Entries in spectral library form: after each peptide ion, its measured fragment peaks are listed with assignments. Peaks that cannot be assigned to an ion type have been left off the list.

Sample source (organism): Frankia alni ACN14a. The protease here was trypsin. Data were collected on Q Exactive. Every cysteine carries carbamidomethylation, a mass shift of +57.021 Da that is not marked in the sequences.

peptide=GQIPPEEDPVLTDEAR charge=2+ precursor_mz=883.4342
169.061	5	b2-NH3+
175.119	6	y1+
186.087	23	b2+
227.102	1	int PE
246.156	5	y2+
299.172	4	b3+
375.200	4	y3+
453.200	1	int PPEE
471.173	3	int PEED
568.225	12	int PPEED
591.271	2	y5+
685.823	10	y12++
704.358	2	y6+
725.346	2	y13-H2O++
734.352	100	y13++
900.480	25	y8+
1015.498	4	y9+
1144.550	3	y10+
1273.582	3	y11+
1370.642	11	y12+
1467.698	18	y13+
Certainty: 99%

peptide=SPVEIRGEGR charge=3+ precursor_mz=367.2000
84.045	10	E-H2O immonium
86.097	28	L/I immonium
102.055	7	E immonium
112.087	8	R-NH3 immonium
157.097	23	a2+
158.092	7	y1-NH3+
159.077	9	int GE-CO
169.061	32	int GE-H2O
169.134	15	int PV-CO
175.119	64	y1+
181.097	7	y3++
185.092	11	b2+
187.071	8	int GE
197.128	11	int PV
232.140	13	y2+
338.189	41	y9+++
344.198	44	y6++
399.712	8	y7-H2O++
408.720	52	y7++
418.200	6	y4+
458.254	100	y8++
506.780	31	y9++
Certainty: 99%

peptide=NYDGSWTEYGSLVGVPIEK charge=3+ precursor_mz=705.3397
147.113	4	y1+
159.092	13	W immonium
173.128	5	int SL-CO
183.149	14	int PI-CO
185.166	5	int LV-CO
201.123	5	int SL
211.144	13	int PI
213.160	4	int LV
250.119	31	a2+
254.150	5	int GVP
258.145	16	y2-H2O+
261.088	4	b2-NH3+
276.156	19	y2+
278.114	15	b2+
340.186	15	int PIE
393.141	5	b3+
468.281	6	y4-H2O+
486.293	100	y4+
585.364	8	y5+
642.383	57	y6+
741.452	35	y7+
854.541	6	y8+
935.351	4	b8-H2O+
936.338	4	b8-NH3+
941.568	4	y9+
998.589	12	y10+
1161.659	4	y11+
1242.468	6	b11-H2O+
Certainty: 99%

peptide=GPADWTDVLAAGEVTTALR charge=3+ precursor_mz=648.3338
143.081	9	int AA
155.082	10	b2+
157.134	12	int LA-CO
158.092	8	y1-NH3+
159.092	17	W immonium
169.098	8	int PA
173.129	13	int VT-CO
175.119	48	y1+
183.113	13	int VT-H2O
185.129	12	int LA
185.165	10	int VL-CO
187.072	24	int AD
201.124	12	int VT
213.160	10	int VL
226.118	10	b3+
258.108	16	int AGE
272.169	7	y5-H2O++
286.141	9	int GEV
288.203	10	y2+
341.146	14	b4+
359.241	19	y3+
460.289	35	y4+
561.336	100	y5+
660.405	66	y6+
789.449	23	y7+
842.365	44	b8+
846.468	99	y8+
917.507	50	y9+
937.447	7	b9-H2O+
988.544	29	y10+
1026.489	15	b10+
Certainty: 99%